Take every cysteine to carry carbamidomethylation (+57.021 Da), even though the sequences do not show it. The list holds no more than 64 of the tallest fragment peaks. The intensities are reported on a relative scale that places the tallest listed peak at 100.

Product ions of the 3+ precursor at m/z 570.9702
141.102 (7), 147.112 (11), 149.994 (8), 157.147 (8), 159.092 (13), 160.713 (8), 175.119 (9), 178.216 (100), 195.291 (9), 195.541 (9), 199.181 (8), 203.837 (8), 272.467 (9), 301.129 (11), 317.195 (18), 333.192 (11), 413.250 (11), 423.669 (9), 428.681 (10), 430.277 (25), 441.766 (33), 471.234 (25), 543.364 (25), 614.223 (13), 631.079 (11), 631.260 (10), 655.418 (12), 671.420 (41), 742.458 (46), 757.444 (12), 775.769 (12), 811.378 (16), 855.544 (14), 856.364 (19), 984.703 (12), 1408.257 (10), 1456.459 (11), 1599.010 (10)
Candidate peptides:
1) HMESEK[+114.0429]LAQILAAR, 99%
Mods: a diglycine remnant of ubiquitin on K6
Share of listed intensity explained: 37%
Source protein: Deubiquitinase OTUD6B (OTUD6B, Q8N6M0)
Position in protein: 132-145
Protein's organism: Homo sapiens
Neutral mass: 1709.889 Da
Stretches of unproven order: H1-E5
Fragment annotation: 742.458 = y7 | 671.420 = y6 | 430.277 = y4 | 543.364 = y5 | 856.364 = b6 | 317.195 = y3 | 855.544 = y8 | 614.223 = b5 | 413.250 = y4-NH3 | 428.681 = b6++ | 175.119 = y1

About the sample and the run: Material from Homo sapiens was analysed. Sample details: strain: HEK293T; material: cells; genotype: mysterin RING finger mutant (H4014N) overexpression; extract: K-ε-GG ubiquitin remnant peptide enrichment. Enzyme used for proteolysis: trypsin. Spectra were acquired by HCD fragmentation; the instrument was Orbitrap Fusion Lumos.